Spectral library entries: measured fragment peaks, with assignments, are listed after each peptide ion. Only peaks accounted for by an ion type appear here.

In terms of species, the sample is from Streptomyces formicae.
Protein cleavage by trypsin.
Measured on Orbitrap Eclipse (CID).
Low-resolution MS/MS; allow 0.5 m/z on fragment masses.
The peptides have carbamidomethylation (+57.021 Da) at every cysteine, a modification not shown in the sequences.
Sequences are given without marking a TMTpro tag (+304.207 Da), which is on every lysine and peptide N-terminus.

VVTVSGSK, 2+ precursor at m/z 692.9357
376.24	270	a1
404.26	999	b1
405.28	248	b1 M+1
451.26	141	y1
503.42	410	b2
504.30	187	b2 M+1
538.20	106	y2
595.36	239	y3
596.19	86	y3 M+1
604.34	213	b3
665.41	165	y4-NH3
682.36	412	y4
684.38	450	p-H2O^2
703.50	106	b4
781.45	148	y5
790.50	109	b5
882.52	250	y6
981.64	204	y7
Est. probability: 99%

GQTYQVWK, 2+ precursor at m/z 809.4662
362.24	69	b1
451.28	464	y1
490.28	157	b2
591.35	178	b3
637.38	968	y2
638.49	62	y2 M+1
736.45	533	y3
754.40	289	b4
800.49	404	p-H2O^2
847.40	80	y4-NH3
854.53	81	a5
864.43	273	y4 or b5-H2O
882.45	519	b5
883.35	63	b5 M+1
953.51	88	a6
981.51	999	b6
982.52	111	b6 M+1
1027.57	229	y5
1128.57	325	y6
1150.51	85	b7-NH3
1167.55	526	b7
1168.56	57	b7 M+1
Est. probability: 99%

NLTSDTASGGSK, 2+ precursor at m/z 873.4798
419.24	257	b1
451.32	148	y1
532.37	180	b2
538.40	88	y2
595.29	120	y3
633.36	250	b3
652.33	343	y4
720.21	69	b4
739.43	455	y5
810.44	254	y6
835.45	999	b5
836.35	148	b5 M+1
864.46	497	p-H2O^2
911.54	934	y7
912.46	81	y7 M+1
936.44	135	b6
989.54	82	b7-H2O
1007.54	360	b7
1026.53	193	y8
1094.48	290	b8
1113.56	377	y9
1114.57	68	y9 M+1
1133.52	90	b9-H2O
1151.50	160	b9
1208.59	160	b10
1214.59	546	y10
1295.68	237	b11
1309.65	68	y11-H2O
1327.63	352	y11
Est. probability: 99%